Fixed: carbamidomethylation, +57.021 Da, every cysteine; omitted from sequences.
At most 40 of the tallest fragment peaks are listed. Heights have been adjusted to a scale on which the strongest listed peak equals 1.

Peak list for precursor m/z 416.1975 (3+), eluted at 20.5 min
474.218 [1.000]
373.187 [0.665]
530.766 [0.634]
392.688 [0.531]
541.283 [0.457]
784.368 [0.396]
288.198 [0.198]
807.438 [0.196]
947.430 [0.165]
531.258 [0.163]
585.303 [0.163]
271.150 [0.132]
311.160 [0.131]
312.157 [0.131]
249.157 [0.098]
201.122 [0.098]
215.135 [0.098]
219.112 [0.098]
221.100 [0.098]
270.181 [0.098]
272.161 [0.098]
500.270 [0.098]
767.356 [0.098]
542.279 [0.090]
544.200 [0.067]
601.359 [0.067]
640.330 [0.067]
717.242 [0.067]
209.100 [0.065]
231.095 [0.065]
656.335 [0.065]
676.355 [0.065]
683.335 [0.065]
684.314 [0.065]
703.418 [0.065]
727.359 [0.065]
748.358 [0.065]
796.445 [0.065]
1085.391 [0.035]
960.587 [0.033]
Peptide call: GEIYGADHGTAR - 0.90
PTMs: none | Formula: C52H79N17O19 | Mass error: -2.5 ppm | Cleavages seen: 5 of 11 | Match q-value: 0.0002 | Precursor neutral mass: 1245.571 Da | Order taken from the database: G1-E2, A6-D7, H8-R12
Peak labels: 271.150 y5(2+) | 272.161 a3 | 392.688 y8(2+) | 474.218 y9(2+) | 530.766 y10(2+) | 541.283 y5 | 727.359 y7 | 784.368 y8 | 947.430 y9

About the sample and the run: Source species: Oncorhynchus mykiss. The sample: material: posterior intestinal mucosa; treatment: Yersinia ruckeri biotype 1 (CSF007-82) bath exposure; time: 3 days post exposure; extract: FASP tryptic digest. Digestion enzyme: trypsin. The measurements were made on TripleTOF 5600.